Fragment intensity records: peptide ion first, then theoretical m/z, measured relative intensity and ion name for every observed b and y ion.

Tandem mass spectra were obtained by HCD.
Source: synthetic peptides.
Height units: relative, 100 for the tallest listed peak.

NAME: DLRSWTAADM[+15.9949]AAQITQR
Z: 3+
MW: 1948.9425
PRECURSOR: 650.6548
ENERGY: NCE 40
175.119	69.4 y1
202.616	1.7 y3++
229.118	5.3 b2
303.178	21.0 y2
329.669	2.1 b5++
380.193	3.7 b6++
385.219	18.7 b3
404.225	68.8 y3
415.711	7.6 b7++
451.230	5.5 b8++
472.251	9.0 b4
508.743	9.8 b9++
517.309	72.4 y4
582.261	3.2 b10++
645.368	100.0 y5
658.331	21.7 b5
716.405	97.9 y6
759.378	34.3 b6
787.442	70.4 y7
830.416	50.5 b7
901.453	40.4 b8
934.477	2.6 y8
1016.480	89.1 b9
1049.504	3.6 y9
1163.515	3.2 b10

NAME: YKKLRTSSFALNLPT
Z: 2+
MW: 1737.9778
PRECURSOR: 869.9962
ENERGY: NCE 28
120.066	0.7 y1
217.118	61.3 y2
292.166	3.1 b2
330.202	7.8 y3
420.261	1.2 b3
556.317	1.1 b9++
591.835	8.0 b10++
648.377	15.5 b11++
705.399	62.1 b12++
724.417	1.2 y13++
761.941	100.0 b13++
810.467	7.7 b14++
964.557	1.4 b8
1111.626	3.0 b9
1182.663	4.4 b10
1295.747	6.7 b11
1319.732	1.2 y12
1409.790	9.1 b12
1447.827	1.2 y13
1522.874	25.3 b13

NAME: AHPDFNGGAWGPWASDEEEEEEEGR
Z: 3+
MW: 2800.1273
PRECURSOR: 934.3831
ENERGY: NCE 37
175.119	37.7 y1
209.103	100.0 b2
232.140	58.7 y2
361.183	42.5 y3
490.226	36.8 y4
619.268	56.8 y5
682.294	6.9 b6
748.311	52.9 y6
796.337	25.5 b8
867.374	59.0 b9
877.353	44.3 y7
1006.396	41.4 y8
1053.454	21.7 b10
1110.475	46.2 b11
1117.449	23.6 y20++
1135.439	55.8 y9
1250.465	31.6 y10
1337.498	75.4 y11
1408.535	57.3 y12

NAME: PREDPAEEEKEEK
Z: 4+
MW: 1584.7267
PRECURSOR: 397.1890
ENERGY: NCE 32
147.113	13.4 y1
192.106	7.0 b3++
249.619	100.0 b4++
254.161	19.6 b2
276.155	11.4 y2
298.145	16.7 b5++
331.671	3.1 y5++
333.664	3.4 b6++
363.508	9.8 y9+++
383.204	11.5 b3
396.193	1.4 y6++
398.185	3.1 b7++
405.198	9.1 y3
460.714	4.8 y7++
496.233	11.5 y8++
498.231	76.0 b4
533.293	9.3 y4
544.759	18.2 y9++
595.283	10.9 b5
662.336	7.6 y5
666.321	11.7 b6
791.378	11.8 y6
795.363	6.4 b7
920.421	7.5 y7
924.406	1.3 b8
991.458	9.9 y8

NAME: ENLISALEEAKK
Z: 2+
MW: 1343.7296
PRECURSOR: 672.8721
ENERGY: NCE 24
147.113	5.5 y1
244.093	31.5 b2
275.208	3.6 y2
346.245	4.1 y3
357.177	51.3 b3
438.245	2.0 y8++
470.261	12.7 b4
475.287	5.8 y4
494.787	4.3 y9++
551.329	13.9 y10++
557.293	2.3 b5
604.330	9.5 y5
608.351	9.4 y11++
628.330	2.4 b6
717.414	13.6 y6
741.414	1.6 b7
788.451	18.4 y7
870.457	1.2 b8
875.483	100.0 y8
988.567	40.2 y9
999.499	1.2 b9
1070.536	1.5 b10
1101.651	12.1 y10
1198.631	1.1 b11
1215.694	0.3 y11

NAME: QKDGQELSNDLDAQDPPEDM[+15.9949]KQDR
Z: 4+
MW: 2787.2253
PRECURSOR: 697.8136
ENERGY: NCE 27
175.119	2.4 y1
257.161	0.5 b2
290.146	0.5 y2
343.659	1.6 b6++
347.171	2.0 y5++
372.188	0.4 b3
377.841	1.2 y9+++
400.201	2.2 b7++
404.685	0.8 y6++
416.184	0.3 y10+++
418.204	1.0 y3
429.209	0.7 b4
443.717	1.1 b8++
458.870	0.6 y11+++
469.206	0.3 y7++
482.549	0.4 y12+++
500.738	0.7 b9++
517.732	3.2 y8++
520.891	0.2 y13+++
546.299	0.4 y4
557.268	3.4 b5
558.252	12.0 b10++
558.586	0.9 y14+++
566.259	100.0 y9++
614.794	2.5 b11++
623.772	11.5 y10++
634.943	0.4 y16+++
663.953	0.8 y17+++
672.307	4.2 b12++
686.310	4.5 b6
687.801	6.0 y11++
693.335	4.6 y5
701.648	0.4 y18+++
707.826	1.8 b13++
723.320	14.5 y12++
780.833	26.9 y13++
787.348	0.4 y20+++
799.394	2.8 b7
808.362	0.8 y6
829.369	3.3 b15++
837.375	7.5 y14++
886.427	1.8 b8
894.889	5.8 y15++
937.404	0.6 y7
951.910	4.5 y16++
995.426	6.8 y17++
1000.469	0.6 b9
1034.457	2.1 y8
1051.968	0.5 y18++
1115.496	2.8 b10
1116.490	1.6 y19++
1131.510	9.2 y9
1228.580	0.4 b11
1246.537	0.9 y10
1343.607	0.4 b12
1414.645	0.3 b13
1657.730	0.2 b15

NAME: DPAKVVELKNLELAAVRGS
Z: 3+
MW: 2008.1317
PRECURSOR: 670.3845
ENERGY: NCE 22
213.087	8.7 b2
284.124	18.5 b3
319.172	13.8 y3
412.219	24.9 b4
418.241	24.3 y4
489.278	64.1 y5
490.792	15.8 b9++
511.287	23.1 b5
515.288	13.8 y10++
547.814	20.9 b10++
560.315	96.6 y6
579.336	14.5 y11++
604.356	54.1 b11++
610.356	27.1 b6
635.878	62.6 y12++
668.877	96.5 b12++
673.399	100.0 y7
700.399	20.0 y13++
725.419	81.7 b13++
739.398	32.2 b7
749.933	46.4 y14++
760.938	52.5 b14++
796.456	21.8 b15++
799.467	77.4 y15++
802.442	62.4 y8
845.991	9.2 b16++
852.483	35.2 b8
863.515	20.2 y16++
980.578	8.3 b9
1029.569	20.9 y10

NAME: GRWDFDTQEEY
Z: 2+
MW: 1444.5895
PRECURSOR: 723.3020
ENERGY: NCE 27
182.081	61.1 y1
214.130	11.8 b2
311.124	13.9 y2
400.209	3.8 b3
439.693	14.9 b7++
440.166	6.1 y3
503.723	9.9 b8++
515.236	21.5 b4
568.244	37.2 b9++
632.765	12.1 b10++
662.305	27.5 b5
669.273	1.9 y5
777.331	61.7 b6
878.379	41.4 b7
1006.438	81.9 b8
1135.480	100.0 b9
1232.474	3.8 y9
1264.523	46.0 b10

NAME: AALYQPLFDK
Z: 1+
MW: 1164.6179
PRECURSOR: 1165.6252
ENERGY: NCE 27
256.166	8.5 b3
409.208	3.1 y3
419.229	7.2 b4
547.287	8.3 b5
619.345	100.0 y5
747.404	8.4 y6
757.424	4.4 b7
904.493	7.2 b8
910.467	8.3 y7
1019.520	6.1 b9

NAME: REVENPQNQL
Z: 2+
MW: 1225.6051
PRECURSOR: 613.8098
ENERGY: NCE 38
132.102	2.0 y1
260.160	2.2 y2
286.151	3.6 b2
314.656	1.2 b5++
363.182	9.0 b6++
374.203	1.6 y3
385.219	6.3 b3
427.212	0.7 b7++
484.233	2.0 b8++
514.262	31.4 b4
548.263	1.7 b9++
599.315	3.3 y5
628.305	100.0 b5
725.358	5.7 b6
853.416	23.9 b7
967.459	12.9 b8
1095.518	0.9 b9

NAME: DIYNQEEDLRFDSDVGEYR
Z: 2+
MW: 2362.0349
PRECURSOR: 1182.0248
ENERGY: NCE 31
175.119	20.3 y1
229.118	8.1 b2
338.182	58.5 y2
392.182	3.9 b3
506.225	2.8 b4
524.246	8.9 y4
622.289	2.6 y10++
623.315	100.0 y5
634.283	4.3 b5
678.831	100.0 y11++
736.344	11.1 y12++
738.342	3.1 y6
763.326	2.3 b6
800.866	12.2 y13++
825.374	62.5 y7
865.387	2.0 y14++
892.368	2.9 b7
929.416	2.4 y15++
940.401	6.3 y8
986.438	3.4 y16++
1007.395	3.2 b8
1067.969	2.9 y17++
1087.469	12.0 y9
1124.511	45.2 y18++
1276.580	4.2 b10
1356.654	11.5 y11
1423.649	3.4 b11
1538.676	27.9 b12
1625.708	4.1 b13
1740.735	33.8 b14
1839.803	2.9 b15
1896.825	1.9 b16

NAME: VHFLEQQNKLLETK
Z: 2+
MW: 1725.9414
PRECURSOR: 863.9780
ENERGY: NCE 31
147.113	6.7 y1
237.135	100.0 b2
248.160	29.6 y2
377.203	16.5 y3
384.203	70.4 b3
490.287	16.9 y4
497.287	12.0 b4
562.796	1.9 b9++
603.371	10.8 y5
615.838	1.7 y10++
619.338	5.3 b10++
626.330	15.2 b5
672.380	2.7 y11++
675.880	2.6 b11++
731.466	6.3 y6
740.401	3.9 b12++
745.914	21.8 y12++
754.388	8.7 b6
790.925	3.9 b13++
814.444	29.9 y13++
845.509	8.3 y7
882.447	7.5 b7
973.568	7.6 y8
996.490	5.9 b8
1101.626	12.0 y9
1124.585	5.0 b9
1230.669	18.8 y10
1237.669	7.7 b10
1343.753	24.3 y11
1350.753	7.9 b11
1479.795	7.8 b12
1490.821	32.8 y12
1580.843	1.2 b13

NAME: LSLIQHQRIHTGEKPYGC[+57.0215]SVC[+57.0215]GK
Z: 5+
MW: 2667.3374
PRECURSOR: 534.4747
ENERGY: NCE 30
147.113	15.3 y1
201.123	89.0 b2
204.134	25.0 y2
314.207	15.5 b3
364.165	43.1 y3
463.233	13.8 y4
488.788	7.4 b8++
514.220	34.7 y9++
527.238	9.2 y14+++
550.265	25.5 y5
578.268	13.0 y10++
616.966	17.1 y16+++
659.652	37.9 y17+++
671.300	12.5 y12++
705.339	100.0 y18+++
710.296	13.0 y6
736.044	7.5 b19+++
748.025	81.7 y19+++
767.317	43.4 y7
785.720	61.2 y20+++
790.353	11.5 y14++
930.381	13.9 y8
1027.434	24.9 y9

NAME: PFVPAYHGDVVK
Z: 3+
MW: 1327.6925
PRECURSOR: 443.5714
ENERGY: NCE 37
147.113	41.3 y1
173.128	0.7 y3++
245.128	100.0 b2
246.181	15.4 y2
327.682	11.3 y6++
344.197	19.3 b3
345.250	8.5 y3
406.708	1.4 b7++
435.219	0.2 b8++
444.732	5.7 y8++
460.277	4.0 y4
492.732	3.7 b9++
493.259	18.6 y9++
512.287	2.7 b5
517.298	26.0 y5
542.793	0.2 y10++
654.357	22.9 y6
675.350	1.5 b6
812.409	1.8 b7
817.420	12.5 y7
888.457	10.6 y8
984.457	0.8 b9
985.510	10.7 y9